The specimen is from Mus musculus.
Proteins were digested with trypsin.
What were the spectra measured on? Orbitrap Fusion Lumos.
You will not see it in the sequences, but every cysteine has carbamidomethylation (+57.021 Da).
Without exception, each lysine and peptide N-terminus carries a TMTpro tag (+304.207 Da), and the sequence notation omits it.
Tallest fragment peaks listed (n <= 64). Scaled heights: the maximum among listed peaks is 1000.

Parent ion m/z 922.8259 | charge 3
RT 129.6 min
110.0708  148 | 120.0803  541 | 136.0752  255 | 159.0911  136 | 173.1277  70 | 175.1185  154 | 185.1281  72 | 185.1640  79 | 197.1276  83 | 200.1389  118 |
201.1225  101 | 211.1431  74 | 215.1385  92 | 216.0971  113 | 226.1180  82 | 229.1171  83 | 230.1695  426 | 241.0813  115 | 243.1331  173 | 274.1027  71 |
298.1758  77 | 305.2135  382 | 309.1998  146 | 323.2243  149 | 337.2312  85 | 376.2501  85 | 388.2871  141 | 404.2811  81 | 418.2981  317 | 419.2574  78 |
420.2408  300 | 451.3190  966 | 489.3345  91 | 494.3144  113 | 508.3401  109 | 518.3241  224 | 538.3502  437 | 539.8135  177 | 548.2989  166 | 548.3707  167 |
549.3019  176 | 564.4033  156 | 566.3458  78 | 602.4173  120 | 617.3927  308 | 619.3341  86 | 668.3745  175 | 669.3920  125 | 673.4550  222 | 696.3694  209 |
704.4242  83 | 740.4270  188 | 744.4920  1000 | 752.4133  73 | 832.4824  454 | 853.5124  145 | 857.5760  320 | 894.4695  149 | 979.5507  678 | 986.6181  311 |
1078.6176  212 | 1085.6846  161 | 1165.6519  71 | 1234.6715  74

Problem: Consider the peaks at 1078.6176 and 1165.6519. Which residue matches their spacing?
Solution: Spacing 87.0343 -> serine (S), residue mass 87.0320.

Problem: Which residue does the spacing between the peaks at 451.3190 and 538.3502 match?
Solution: A gap of 87.0312 fits serine (S), residue mass 87.0320.

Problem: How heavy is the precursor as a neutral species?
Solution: 2765.456 Da; that is (m/z − 1.00728) times 3.

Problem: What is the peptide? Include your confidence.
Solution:
- NVVSQFVSSMSASADVLAMSK - near certain

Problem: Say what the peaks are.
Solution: 120.0803 is imm F, 274.1027 is SAD internal, 305.2135 is intact tag, 419.2574 is b(1), 451.3190 is y(1), 518.3241 is b(2), 538.3502 is y(2), 617.3927 is b(3), 669.3920 is y(3), 704.4242 is b(4), 740.4270 is y(4), 832.4824 is b(5), 853.5124 is y(5), 894.4695 is y(15)++, 979.5507 is b(6), 1078.6176 is b(7), 1165.6519 is b(8), 1234.6715 is b(9)-H2O

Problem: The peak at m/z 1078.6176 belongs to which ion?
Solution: The ion at m/z 1078.6176 is b(7), corresponding to the first 7 residues (NVVSQFV), charge 1+.

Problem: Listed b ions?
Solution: b1, b2, b3, b4, b5, b6, b7 and b8.

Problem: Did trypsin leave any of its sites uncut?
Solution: Zero missed sites.